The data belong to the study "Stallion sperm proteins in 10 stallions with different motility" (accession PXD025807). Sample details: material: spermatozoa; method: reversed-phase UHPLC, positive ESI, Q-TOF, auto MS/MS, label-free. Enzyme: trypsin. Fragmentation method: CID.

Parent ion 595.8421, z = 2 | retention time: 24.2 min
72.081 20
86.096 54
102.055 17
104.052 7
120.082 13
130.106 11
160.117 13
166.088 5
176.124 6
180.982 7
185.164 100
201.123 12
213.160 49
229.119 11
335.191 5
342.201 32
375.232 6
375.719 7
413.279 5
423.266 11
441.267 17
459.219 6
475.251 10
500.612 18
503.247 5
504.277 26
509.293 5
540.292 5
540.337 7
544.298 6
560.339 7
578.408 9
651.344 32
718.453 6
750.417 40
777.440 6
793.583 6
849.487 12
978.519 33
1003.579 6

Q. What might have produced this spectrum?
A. LVEVVFESLR
Confidence in the match: firm

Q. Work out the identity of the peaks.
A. a2+ at 185.16, L/I immonium at 86.10, b2+ at 213.16, y6+ at 750.42, y8+ at 978.52, b3+ at 342.20, y5+ at 651.34, y4+ at 504.28, V immonium at 72.08, E immonium at 102.06, b4+ at 441.27, F immonium at 120.08, y7+ at 849.49, int(SL) at 201.12, b4-H2O+ at 423.27, int(VE) at 229.12, int(EVVF) at 475.25, b5+ at 540.34, y3+ at 375.23